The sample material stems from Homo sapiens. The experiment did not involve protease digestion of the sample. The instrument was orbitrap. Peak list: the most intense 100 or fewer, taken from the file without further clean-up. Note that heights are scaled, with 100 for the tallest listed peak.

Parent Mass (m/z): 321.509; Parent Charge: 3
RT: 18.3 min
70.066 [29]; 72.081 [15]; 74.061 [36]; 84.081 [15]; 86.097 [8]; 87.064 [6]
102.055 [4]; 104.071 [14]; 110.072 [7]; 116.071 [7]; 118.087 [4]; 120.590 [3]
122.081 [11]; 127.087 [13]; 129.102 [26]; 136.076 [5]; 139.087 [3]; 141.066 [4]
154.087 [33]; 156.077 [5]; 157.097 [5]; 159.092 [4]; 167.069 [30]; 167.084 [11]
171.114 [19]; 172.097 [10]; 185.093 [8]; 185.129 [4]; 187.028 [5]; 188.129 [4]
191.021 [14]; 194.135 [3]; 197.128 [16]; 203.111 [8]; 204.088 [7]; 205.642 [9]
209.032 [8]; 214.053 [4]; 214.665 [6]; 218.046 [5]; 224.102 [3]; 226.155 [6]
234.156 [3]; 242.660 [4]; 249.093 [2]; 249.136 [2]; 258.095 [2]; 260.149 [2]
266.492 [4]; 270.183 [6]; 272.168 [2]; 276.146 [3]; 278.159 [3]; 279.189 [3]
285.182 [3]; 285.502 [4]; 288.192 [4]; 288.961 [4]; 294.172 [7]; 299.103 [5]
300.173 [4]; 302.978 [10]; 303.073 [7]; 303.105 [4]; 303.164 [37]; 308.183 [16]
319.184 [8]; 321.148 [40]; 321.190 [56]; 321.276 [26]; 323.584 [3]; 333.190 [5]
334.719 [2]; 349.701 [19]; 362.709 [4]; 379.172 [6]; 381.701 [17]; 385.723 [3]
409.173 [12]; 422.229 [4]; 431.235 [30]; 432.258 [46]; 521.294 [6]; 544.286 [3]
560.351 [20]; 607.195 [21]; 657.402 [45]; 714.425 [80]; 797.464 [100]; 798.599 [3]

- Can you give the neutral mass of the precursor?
  It comes to 961.505 Da, via (m/z − 1.00728) × 3.

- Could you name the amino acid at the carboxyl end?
  Valine, written V.

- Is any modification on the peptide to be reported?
  Yes: oxidation on M2.

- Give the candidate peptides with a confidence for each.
  - TM[+15.9949]GPKGRTV (0.99)

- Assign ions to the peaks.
  y8-CH4SO (797.464); y7 (714.425); y4 (432.258); y6 (657.402); a1 (74.061); y8++ (431.235); immonium P (70.066); y5 (560.351); immonium V (72.081); immonium K-NH3 (84.081); b2-CH4SO (185.093); y1 (118.087); parent-CH4SO+++ (300.173); y8-H2O++ (422.229); b2 (249.093); y5-NH3++ (272.168)

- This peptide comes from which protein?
  60 kDa heat shock protein, mitochondrial (HSPD1, P10809), residues 54 to 62.